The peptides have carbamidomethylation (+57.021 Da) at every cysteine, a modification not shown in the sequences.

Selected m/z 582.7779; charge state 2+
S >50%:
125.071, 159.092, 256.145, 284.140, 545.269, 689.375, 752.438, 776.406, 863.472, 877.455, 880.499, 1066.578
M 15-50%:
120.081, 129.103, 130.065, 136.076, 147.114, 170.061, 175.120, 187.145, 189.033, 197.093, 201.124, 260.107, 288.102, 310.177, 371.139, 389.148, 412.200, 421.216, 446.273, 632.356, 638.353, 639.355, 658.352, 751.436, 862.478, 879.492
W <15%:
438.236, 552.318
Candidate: (fo)-CVTSGWGLTR
Certainty: 90%
Not ruled out: n/a
Modifications: formylation on the N-terminus
Elemental formula: C49H77N15O16S
Calculated mass: 1163.5393 Da
Cleavages seen: 7 of 9
Protein match: chymotrypsin (ctrb.1, Q7SX97)
Protein positions: 154-163
Measured neutral mass: 1163.541 Da
Order not fixed by the main ion series: G7-T9
Assignments: W immonium (159.092), y1 (175.120), b1 (189.033), a2 (260.107), b2 (288.102), b3-H2O (371.139), b3 (389.148), y4 (446.273), y5 (632.356), y6 (689.375), y7 (776.406), y8 (877.455)

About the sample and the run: Sampled organism(s): Danio rerio. Sample details: material: gastrointestinal tract. Proteins were digested with trypsin. Fragmentation by HCD; spectra measured on Q Exactive HF.